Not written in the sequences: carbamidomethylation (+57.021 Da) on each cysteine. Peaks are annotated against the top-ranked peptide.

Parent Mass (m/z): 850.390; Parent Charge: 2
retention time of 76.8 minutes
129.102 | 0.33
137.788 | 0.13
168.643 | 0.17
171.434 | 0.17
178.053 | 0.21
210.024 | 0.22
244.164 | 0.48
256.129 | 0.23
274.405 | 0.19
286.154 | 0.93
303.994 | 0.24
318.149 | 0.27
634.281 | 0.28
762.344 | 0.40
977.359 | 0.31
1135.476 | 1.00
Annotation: 244.164 (y2 +PK), 634.281 (y10^2), 286.154 (b2 +VW), 129.102 (y1-18)
Assignment: VWFKQDDEYNMPK
Estimated probability: 90%
Mods: none
Intensity explained: 36%
Backbone bonds with an ion: 3 of 12
Observed mass: 1698.765 Da

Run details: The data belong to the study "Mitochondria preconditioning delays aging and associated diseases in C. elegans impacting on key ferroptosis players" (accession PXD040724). Species: Caenorhabditis elegans. Protease: trypsin. The instrument in this experiment was Q Exactive.